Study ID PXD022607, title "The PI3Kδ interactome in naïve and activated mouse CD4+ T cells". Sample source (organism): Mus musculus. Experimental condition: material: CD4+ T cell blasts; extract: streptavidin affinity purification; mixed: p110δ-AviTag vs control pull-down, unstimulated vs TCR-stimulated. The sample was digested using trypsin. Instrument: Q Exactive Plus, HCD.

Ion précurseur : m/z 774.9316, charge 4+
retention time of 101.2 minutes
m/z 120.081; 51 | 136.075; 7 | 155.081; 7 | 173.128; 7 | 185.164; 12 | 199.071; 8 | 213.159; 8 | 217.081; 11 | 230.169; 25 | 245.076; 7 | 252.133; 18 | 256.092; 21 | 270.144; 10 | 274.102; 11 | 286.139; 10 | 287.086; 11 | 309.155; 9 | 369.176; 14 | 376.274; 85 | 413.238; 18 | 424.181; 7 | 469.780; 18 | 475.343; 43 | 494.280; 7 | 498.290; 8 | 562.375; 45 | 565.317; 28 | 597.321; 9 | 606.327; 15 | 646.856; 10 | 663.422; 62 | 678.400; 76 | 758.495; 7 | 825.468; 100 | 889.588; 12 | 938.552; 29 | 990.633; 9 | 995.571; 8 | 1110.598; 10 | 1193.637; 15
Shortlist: {"[TMT6plex]-TYALFIGDTVLVDEDGPATILTSVK[TMT6plex]": "high, 99%"}
Mods: a TMT 6/10/11-plex tag on the N-terminus and a TMT 6/10/11-plex tag on K25
Error: -2.4 ppm
Share of listed intensity explained: 85%
Backbone bonds with an ion: 13 of 24
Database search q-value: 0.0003
Precursor neutral mass: 3095.697 Da
Stretches of unproven order: T1-Y2, T9-A18
Annotation: 376.274 is y1 | 475.343 is y2 | 562.375 is y3 | 663.422 is y4 | 889.588 is y6 | 990.633 is y7 | 494.280 is b2 | 565.317 is b3 | 678.400 is b4 | 825.468 is b5 | 938.552 is b6 | 995.571 is b7 | 1110.598 is b8 | 758.495 is y5-18 | 1193.637 is b9-18 | 155.081 is internal GP | 185.164 is internal VL-28 | 199.071 is internal DT-18 | 213.159 is internal VL | 217.081 is internal DT | 245.076 is internal DE | 252.133 is internal PAT-18 | 256.092 is internal GDT-18 | 270.144 is internal PAT | 274.102 is internal GDT | 286.139 is internal IGD | 120.081 is imm. F | 136.075 is imm. Y | 230.169 is cleaved tag